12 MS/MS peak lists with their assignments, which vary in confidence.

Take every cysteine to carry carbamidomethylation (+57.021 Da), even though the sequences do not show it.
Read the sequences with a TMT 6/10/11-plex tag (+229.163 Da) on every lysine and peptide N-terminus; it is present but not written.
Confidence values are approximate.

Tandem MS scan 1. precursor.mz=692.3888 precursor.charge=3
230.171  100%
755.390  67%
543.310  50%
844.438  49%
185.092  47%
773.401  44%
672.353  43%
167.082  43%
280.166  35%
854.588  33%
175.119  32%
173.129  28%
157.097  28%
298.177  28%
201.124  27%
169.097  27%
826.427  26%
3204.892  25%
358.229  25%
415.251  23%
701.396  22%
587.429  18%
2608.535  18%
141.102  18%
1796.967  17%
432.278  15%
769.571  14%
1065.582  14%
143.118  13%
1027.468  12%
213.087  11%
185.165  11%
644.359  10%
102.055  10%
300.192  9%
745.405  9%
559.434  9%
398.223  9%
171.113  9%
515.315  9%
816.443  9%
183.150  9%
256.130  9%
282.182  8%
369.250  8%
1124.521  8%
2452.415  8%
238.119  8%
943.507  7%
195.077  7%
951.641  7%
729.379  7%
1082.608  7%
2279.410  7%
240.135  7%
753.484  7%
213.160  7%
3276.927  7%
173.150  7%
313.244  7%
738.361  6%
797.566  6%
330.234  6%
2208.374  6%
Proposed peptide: KPLGPPPPSYTCFR - good, 90%
PTMs: only the fixed ones
Theoretical neutral mass: 2074.1439 Da
Source protein: E3 ubiquitin-protein ligase RBBP6 (RBBP6, Q7Z6E9)
Ions assigned:
* 230.171 = cleaved tag
* 854.588 = b4
* 175.119 = y1
* 587.429 = b1
* 769.571 = a3
* 1027.468 = y8
* 559.434 = a1
* 1124.521 = y9
* 951.641 = b5
* 797.566 = b3

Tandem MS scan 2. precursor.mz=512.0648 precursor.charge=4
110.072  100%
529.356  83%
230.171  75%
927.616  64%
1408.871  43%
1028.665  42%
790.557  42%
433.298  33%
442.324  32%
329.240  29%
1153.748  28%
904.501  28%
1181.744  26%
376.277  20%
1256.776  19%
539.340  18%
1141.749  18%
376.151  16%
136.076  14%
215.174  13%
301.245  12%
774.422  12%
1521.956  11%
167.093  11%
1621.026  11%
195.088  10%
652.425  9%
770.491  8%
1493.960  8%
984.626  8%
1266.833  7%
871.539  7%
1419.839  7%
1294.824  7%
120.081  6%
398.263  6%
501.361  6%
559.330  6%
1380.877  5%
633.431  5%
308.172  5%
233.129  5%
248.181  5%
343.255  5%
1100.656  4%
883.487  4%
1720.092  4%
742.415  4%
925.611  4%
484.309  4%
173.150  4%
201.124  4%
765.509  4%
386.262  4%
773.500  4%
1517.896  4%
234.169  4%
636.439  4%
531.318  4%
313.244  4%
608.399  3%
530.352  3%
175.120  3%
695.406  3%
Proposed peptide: VLSPYDLTHKGK - firm, 99%
PTMs: only the fixed ones
Theoretical neutral mass: 2044.2289 Da
Source protein: Large ribosomal subunit protein uL16m (MRPL16, Q9NX20)
Ions assigned:
* 110.072 = Imm-H
* 529.356 = b3
* 230.171 = cleaved tag
* 927.616 = y4
* 1028.665 = y5
* 790.557 = y3
* 433.298 = y2
* 442.324 = b2
* 329.240 = b1
* 904.501 = b6
* 376.277 = y1
* 1256.776 = y7
* 1141.749 = y6
* 376.151 = int PYD
* 136.076 = Imm-Y
* 301.245 = a1
* 1419.839 = y8
* 501.361 = a3
* 201.124 = int LS
* 608.399 = b4-H2O

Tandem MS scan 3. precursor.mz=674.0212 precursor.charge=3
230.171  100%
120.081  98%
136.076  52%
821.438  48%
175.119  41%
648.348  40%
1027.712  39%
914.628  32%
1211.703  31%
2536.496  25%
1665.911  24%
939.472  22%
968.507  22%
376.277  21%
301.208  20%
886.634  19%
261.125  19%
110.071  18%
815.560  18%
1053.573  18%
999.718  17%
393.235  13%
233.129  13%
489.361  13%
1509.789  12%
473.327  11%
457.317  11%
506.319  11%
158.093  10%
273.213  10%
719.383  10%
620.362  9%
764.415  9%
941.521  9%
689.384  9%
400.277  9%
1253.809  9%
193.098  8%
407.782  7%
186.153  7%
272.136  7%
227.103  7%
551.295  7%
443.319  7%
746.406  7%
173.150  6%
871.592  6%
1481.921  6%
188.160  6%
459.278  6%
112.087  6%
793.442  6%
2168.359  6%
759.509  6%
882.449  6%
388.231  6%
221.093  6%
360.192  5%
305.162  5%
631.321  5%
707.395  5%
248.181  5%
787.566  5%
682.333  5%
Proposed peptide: YLNSGGFIGYAPYVNR - firm, 99%
PTMs: only the fixed ones
Theoretical neutral mass: 2019.0417 Da
Source protein: Procollagen-lysine,2-oxoglutarate 5-dioxygenase 2 (PLOD2, O00469)
Ions assigned:
* 230.171 = cleaved tag
* 120.081 = Imm-F
* 136.076 = Imm-Y
* 821.438 = b6
* 175.119 = y1
* 648.348 = y5
* 939.472 = y8
* 968.507 = b7
* 261.125 = int PY
* 393.235 = b1
* 233.129 = int PY-CO
* 506.319 = b2
* 158.093 = y1-NH3
* 719.383 = y6
* 620.362 = b3
* 764.415 = b5
* 689.384 = b4-H2O
* 193.098 = int GY-CO
* 272.136 = y2-NH3
* 551.295 = y4
* 746.406 = b5-H2O
* 112.087 = Imm-R-NH3
* 793.442 = a6
* 882.449 = y7
* 388.231 = y3
* 221.093 = int GY
* 360.192 = y6++
* 631.321 = y5-NH3
* 707.395 = b4

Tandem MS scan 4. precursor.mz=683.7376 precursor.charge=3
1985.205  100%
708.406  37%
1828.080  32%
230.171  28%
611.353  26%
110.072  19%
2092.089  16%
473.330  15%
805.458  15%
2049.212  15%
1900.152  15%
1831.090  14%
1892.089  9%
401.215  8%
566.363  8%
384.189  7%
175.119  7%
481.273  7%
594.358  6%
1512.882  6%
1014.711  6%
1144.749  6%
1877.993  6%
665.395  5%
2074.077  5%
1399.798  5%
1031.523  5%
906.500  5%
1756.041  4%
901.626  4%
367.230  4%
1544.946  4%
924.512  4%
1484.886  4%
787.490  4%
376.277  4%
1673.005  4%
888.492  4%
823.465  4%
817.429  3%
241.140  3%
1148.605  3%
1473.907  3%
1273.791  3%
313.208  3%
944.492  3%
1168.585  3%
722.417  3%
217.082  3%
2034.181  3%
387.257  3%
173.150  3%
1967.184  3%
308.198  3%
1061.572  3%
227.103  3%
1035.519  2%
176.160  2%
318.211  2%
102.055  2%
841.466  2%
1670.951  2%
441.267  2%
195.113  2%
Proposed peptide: M[Oxidation]QASIEKGGSLPK - good, 90%
PTMs: oxidation on M1
Theoretical neutral mass: 2048.1908 Da
Source protein: Nucleophosmin (NPM1, P06748)
Ions assigned:
* 230.171 = cleaved tag
* 473.330 = y2
* 2049.212 = precursor
* 1512.882 = b11-CH4SO
* 1144.749 = y7
* 1399.798 = b10-CH4SO
* 1544.946 = y11
* 787.490 = y6
* 376.277 = y1
* 1673.005 = y12
* 1473.907 = y10
* 1273.791 = y8
* 102.055 = Imm-E
* 841.466 = b6-CH4SO
* 441.267 = b2-CH4SO

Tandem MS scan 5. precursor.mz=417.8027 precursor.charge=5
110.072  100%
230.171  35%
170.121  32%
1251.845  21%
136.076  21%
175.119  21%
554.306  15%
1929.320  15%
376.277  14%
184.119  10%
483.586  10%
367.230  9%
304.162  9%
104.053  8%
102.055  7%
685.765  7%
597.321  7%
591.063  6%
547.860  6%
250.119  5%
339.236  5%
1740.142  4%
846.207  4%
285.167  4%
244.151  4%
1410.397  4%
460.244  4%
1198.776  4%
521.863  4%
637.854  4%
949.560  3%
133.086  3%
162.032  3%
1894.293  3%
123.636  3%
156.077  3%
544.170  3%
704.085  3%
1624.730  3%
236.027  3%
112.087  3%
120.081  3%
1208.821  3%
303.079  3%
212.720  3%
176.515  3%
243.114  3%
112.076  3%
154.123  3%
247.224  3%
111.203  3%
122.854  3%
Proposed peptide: HTEMIHNYM[Oxidation]EHLER - tentative, 45%; HTEM[Oxidation]IHNYMEHLER - tentative, 40%
Source protein: C-Jun-amino-terminal kinase-interacting protein 4 (SPAG9, O60271)
Ions assigned for the first candidate:
* 110.072 = Imm-H
* 230.171 = cleaved tag
* 136.076 = Imm-Y
* 175.119 = y1
* 554.306 = y4
* 184.119 = b1++
* 367.230 = b1
* 304.162 = y2
* 104.053 = Imm-M
* 102.055 = Imm-E
* 597.321 = b3
* 339.236 = a1
* 112.087 = Imm-R-NH3

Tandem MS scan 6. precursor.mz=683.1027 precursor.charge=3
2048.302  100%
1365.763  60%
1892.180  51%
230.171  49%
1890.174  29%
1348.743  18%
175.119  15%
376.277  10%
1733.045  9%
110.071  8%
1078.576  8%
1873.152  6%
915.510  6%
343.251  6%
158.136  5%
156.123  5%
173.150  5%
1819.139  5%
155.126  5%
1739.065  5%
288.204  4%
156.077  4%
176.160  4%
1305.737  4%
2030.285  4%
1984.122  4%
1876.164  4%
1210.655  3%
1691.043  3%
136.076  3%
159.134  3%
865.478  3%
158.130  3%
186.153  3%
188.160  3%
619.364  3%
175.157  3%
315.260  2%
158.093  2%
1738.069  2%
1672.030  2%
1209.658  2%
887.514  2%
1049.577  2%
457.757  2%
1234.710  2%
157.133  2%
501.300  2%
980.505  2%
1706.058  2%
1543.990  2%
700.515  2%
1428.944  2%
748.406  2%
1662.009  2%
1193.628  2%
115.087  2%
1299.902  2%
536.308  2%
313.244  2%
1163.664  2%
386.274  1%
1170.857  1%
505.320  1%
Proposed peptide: LKIKEENEK - good, 90%
PTMs: only the fixed ones
Theoretical neutral mass: 2046.2860 Da
Source protein: DNA topoisomerase 1 (TOP1, P11387)
Ions assigned:
* 230.171 = cleaved tag
* 376.277 = y1
* 619.364 = y3
* 315.260 = a1
* 1672.030 = b8
* 1234.710 = y6
* 700.515 = b2
* 1428.944 = b6
* 748.406 = y4
* 1299.902 = b5
* 1170.857 = b4
* 505.320 = y2

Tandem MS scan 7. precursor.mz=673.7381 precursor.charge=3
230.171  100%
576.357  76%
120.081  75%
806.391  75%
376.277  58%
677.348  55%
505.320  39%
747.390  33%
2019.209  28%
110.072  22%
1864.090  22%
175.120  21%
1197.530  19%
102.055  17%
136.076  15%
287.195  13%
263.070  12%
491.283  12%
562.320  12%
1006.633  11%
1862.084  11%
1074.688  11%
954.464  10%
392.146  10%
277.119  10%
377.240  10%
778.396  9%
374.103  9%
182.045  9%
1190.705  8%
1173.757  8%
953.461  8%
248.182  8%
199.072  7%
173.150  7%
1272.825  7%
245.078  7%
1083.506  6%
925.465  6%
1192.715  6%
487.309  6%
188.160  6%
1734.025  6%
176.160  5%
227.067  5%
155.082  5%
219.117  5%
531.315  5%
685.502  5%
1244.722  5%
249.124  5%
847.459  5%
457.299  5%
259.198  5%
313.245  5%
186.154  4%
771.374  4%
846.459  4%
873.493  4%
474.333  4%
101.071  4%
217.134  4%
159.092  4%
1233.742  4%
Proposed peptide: GPFTDVVTTNLKLR - good, 90%
PTMs: only the fixed ones
Theoretical neutral mass: 2018.1930 Da
Source protein: Vesicle-associated membrane protein-associated protein A (VAPA, Q9P0L0)
Ions assigned:
* 230.171 = cleaved tag
* 120.081 = Imm-F
* 747.390 = b5
* 2019.209 = precursor
* 175.120 = y1
* 287.195 = b1
* 1074.688 = y7
* 1173.757 = y8
* 1272.825 = y9
* 531.315 = b3
* 847.459 = b6 iso1
* 259.198 = a1
* 846.459 = b6

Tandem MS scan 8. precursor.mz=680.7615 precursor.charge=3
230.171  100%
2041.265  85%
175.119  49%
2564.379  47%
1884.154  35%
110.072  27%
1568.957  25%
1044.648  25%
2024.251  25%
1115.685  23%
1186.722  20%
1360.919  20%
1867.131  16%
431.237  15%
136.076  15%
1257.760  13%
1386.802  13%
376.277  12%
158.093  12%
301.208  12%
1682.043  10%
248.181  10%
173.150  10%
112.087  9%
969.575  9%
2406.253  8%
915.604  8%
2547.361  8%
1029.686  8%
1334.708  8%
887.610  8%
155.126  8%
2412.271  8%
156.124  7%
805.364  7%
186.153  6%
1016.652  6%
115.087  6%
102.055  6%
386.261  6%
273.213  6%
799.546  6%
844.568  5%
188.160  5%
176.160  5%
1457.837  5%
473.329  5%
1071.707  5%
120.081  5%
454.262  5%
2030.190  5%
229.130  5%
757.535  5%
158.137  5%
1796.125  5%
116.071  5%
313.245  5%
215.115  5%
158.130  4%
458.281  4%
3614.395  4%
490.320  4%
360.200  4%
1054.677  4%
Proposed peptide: KLSQRPTVAELLAR - good, 90%
PTMs: only the fixed ones
Theoretical neutral mass: 2039.2621 Da
Source protein: Phosphatase and actin regulator 4 (PHACTR4, Q8IZ21)
Ions assigned:
* 230.171 = cleaved tag
* 175.119 = y1
* 1568.957 = b10
* 158.093 = y1-NH3
* 1682.043 = b11
* 112.087 = Imm-R-NH3
* 969.575 = y9
* 915.604 = b4
* 887.610 = a4
* 102.055 = Imm-E
* 1071.707 = b5
* 229.130 = y2-NH3
* 1054.677 = b5-NH3

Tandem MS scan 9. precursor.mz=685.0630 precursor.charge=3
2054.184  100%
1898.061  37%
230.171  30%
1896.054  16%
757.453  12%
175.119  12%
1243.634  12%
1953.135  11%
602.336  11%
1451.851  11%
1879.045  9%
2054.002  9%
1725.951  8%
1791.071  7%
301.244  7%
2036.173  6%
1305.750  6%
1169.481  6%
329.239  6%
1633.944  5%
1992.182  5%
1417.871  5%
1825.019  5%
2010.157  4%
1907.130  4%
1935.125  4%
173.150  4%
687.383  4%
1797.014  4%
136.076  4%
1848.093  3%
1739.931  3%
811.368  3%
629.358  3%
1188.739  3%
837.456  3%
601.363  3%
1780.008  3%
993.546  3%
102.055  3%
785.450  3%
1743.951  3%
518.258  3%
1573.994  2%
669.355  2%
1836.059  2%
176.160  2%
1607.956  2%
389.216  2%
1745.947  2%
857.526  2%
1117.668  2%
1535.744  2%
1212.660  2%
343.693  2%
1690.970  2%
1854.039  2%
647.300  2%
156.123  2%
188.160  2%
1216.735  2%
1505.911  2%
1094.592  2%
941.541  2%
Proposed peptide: VGTDKTGVKSEGST - good, 90%
PTMs: only the fixed ones
Theoretical neutral mass: 2052.1671 Da
Source protein: Docking protein 1 (DOK1, Q99704)
Ions assigned:
* 230.171 = cleaved tag
* 602.336 = b4
* 1451.851 = y10
* 301.244 = a1
* 329.239 = b1
* 1188.739 = a8
* 837.456 = y6
* 993.546 = y8
* 102.055 = y1-H2O
* 1573.994 = b9
* 1117.668 = b7
* 1216.735 = b8
* 1094.592 = y9

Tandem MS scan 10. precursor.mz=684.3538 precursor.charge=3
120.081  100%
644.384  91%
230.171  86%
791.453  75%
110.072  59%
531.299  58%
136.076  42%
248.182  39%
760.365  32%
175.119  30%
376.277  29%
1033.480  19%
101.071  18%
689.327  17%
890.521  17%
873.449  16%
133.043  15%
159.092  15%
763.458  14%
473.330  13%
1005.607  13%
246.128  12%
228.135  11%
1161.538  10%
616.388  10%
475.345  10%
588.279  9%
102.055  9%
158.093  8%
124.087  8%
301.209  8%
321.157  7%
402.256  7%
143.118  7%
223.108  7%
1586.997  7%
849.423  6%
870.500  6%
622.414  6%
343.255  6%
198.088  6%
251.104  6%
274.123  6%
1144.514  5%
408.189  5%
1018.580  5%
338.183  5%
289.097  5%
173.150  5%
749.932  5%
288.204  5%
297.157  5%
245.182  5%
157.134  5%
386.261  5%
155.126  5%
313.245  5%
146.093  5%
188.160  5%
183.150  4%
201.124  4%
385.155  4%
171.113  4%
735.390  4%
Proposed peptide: ATELFVQCLATYSYR - firm, 99%
PTMs: only the fixed ones
Theoretical neutral mass: 2050.0397 Da
Source protein: Chromatin accessibility complex protein 1 (CHRAC1, Q9NRG0)
Ions assigned:
* 120.081 = Imm-F
* 644.384 = b4
* 230.171 = cleaved tag
* 791.453 = b5
* 531.299 = b3
* 136.076 = Imm-Y
* 760.365 = y6
* 175.119 = y1
* 1033.480 = y8
* 101.071 = Imm-Q
* 689.327 = y5
* 890.521 = b6
* 873.449 = y7
* 133.043 = Imm-C(cam)
* 763.458 = a5
* 246.128 = int CL-CO
* 228.135 = int VQ
* 1161.538 = y9
* 616.388 = a4
* 588.279 = y4
* 102.055 = Imm-E
* 158.093 = y1-NH3
* 301.209 = b1
* 321.157 = y2-NH3
* 402.256 = b2
* 223.108 = int YS-CO
* 251.104 = int YS
* 274.123 = int CL
* 1144.514 = y9-NH3
* 408.189 = y3-NH3
* 1018.580 = b7
* 338.183 = y2
* 289.097 = int QC

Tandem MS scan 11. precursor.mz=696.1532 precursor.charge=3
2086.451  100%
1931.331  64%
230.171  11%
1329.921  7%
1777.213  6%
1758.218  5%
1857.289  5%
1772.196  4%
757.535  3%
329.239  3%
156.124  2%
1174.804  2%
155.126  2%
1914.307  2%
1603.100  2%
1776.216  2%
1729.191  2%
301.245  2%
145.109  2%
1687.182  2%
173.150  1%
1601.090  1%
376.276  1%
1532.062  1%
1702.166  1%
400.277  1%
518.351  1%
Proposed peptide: VAKPKKAAK - good, 90%
PTMs: only the fixed ones
Theoretical neutral mass: 2085.4376 Da
Source protein: Histone H1.2 (H1-2, P16403)
Ions assigned:
* 2086.451 = precursor
* 230.171 = cleaved tag
* 1329.921 = y6
* 1758.218 = y8
* 757.535 = b3
* 329.239 = b1
* 301.245 = a1
* 1687.182 = y7
* 376.276 = y1
* 400.277 = b2
* 518.351 = y3

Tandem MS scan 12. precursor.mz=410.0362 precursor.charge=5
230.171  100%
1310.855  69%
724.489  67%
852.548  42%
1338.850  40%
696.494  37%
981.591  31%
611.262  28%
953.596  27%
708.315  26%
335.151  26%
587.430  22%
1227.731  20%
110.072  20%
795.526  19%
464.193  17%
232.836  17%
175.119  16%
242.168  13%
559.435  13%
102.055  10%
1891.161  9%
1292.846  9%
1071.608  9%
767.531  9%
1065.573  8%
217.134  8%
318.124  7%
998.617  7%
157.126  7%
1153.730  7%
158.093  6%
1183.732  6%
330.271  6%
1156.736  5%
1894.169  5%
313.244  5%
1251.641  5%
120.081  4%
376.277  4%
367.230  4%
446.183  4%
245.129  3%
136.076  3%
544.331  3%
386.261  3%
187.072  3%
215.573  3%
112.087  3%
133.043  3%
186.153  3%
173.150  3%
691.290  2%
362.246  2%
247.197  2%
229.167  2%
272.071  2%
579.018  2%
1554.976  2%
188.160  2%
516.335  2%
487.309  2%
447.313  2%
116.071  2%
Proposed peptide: KHAGEKPFECR - firm, 99%
PTMs: only the fixed ones
Theoretical neutral mass: 2045.1449 Da
Source protein: Zinc finger protein 8 (ZNF8, P17098)
Ions assigned:
* 230.171 = cleaved tag
* 1310.855 = a6
* 724.489 = b2
* 852.548 = b4
* 1338.850 = b6
* 696.494 = a2
* 981.591 = b5
* 611.262 = y4
* 953.596 = a5
* 708.315 = y5
* 335.151 = y2
* 587.430 = b1
* 110.072 = Imm-H
* 795.526 = b3
* 464.193 = y3
* 175.119 = y1
* 242.168 = b2+++
* 559.435 = a1
* 102.055 = Imm-E
* 767.531 = a3
* 1065.573 = y6
* 217.134 = int PF-CO
* 318.124 = y2-NH3
* 158.093 = y1-NH3
* 1251.641 = y8
* 120.081 = Imm-F
* 446.183 = y3-H2O
* 245.129 = int PF
* 544.331 = int GEK
* 187.072 = int GE
* 112.087 = Imm-R-NH3
* 133.043 = Imm-C(cam)
* 691.290 = y5-NH3
* 487.309 = int EK

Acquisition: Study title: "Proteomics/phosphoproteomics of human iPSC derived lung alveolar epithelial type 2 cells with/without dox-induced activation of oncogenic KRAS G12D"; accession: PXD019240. Species of origin: Homo sapiens. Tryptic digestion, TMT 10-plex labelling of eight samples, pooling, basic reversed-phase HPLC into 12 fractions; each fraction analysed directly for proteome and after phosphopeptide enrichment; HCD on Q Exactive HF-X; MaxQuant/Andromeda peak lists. Proteolytic enzyme: trypsin. Spectra were acquired on Q Exactive HF-X. Multiply charged fragments may be listed at their singly charged m/z, since the data were charge-deconvoluted.